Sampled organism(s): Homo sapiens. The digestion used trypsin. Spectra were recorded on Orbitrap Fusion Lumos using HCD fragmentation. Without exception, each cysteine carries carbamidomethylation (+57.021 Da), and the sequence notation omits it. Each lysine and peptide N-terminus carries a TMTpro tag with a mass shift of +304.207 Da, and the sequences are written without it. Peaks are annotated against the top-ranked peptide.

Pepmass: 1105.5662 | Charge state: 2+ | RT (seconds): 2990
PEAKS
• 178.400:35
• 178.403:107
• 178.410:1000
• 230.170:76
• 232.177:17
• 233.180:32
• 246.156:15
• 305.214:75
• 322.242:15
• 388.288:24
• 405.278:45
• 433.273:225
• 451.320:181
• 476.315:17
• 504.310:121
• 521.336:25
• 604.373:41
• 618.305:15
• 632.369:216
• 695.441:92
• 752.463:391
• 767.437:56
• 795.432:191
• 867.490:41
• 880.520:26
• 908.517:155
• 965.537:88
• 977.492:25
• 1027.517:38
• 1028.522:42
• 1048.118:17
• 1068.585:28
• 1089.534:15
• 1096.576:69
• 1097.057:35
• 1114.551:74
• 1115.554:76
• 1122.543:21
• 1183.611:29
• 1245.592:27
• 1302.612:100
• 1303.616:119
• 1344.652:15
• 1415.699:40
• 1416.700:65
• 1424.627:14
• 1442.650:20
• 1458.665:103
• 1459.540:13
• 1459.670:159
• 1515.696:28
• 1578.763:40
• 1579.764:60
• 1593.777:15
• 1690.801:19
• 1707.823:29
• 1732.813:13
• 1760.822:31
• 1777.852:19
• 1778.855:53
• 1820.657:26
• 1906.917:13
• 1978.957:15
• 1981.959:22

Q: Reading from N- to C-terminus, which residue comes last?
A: Lysine [K].

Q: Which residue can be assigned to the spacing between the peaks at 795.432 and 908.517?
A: The separation is 113.085, consistent with leucine or isoleucine (L/I) at residue mass 113.084.

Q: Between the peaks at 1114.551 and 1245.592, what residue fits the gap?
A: The observed gap, 131.041, agrees with the residue mass of methionine (M), 131.040.

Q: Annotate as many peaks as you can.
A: y1 +K (451.320) | y3 +PF (695.441) | y4 +G (752.463) | y5 +D (867.490) | y6 +C (1027.517) | y7 +S (1114.551) | y8 +M (1245.592) | y9 +G (1302.612) | y10 +L (1415.699) | y11 +Y (1578.763) | y13 +AQ (1777.852) | b1 +Q (433.273) | b2 +A (504.310) | b3 +Q (632.369) | b4 +Y (795.432) | b5 +L (908.517) | b6 +G (965.537) | b7 +M (1096.576) | b8 +S (1183.611) | b10 +CD (1458.665) | b11 +G (1515.696) | y13-NH3 (1760.822) | a1 (405.278) | a2 (476.315) | a3 (604.373) | a4 (767.437) | a5 (880.520) | a7 (1068.585) | p-NH3(2+) (1097.057) | cleaved tag (305.214) | y6+i (1028.522) | y7+i (1115.554) | y9+i (1303.616) | y10+i (1416.700) | b10+i (1459.670) | y11+i (1579.764)

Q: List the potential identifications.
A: {"QAQYLGMSCDGPFK": "99%"}

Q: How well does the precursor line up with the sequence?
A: Calculation gives m/z 1105.5651, hence an error of +1.0 ppm.

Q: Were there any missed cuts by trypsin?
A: No, none.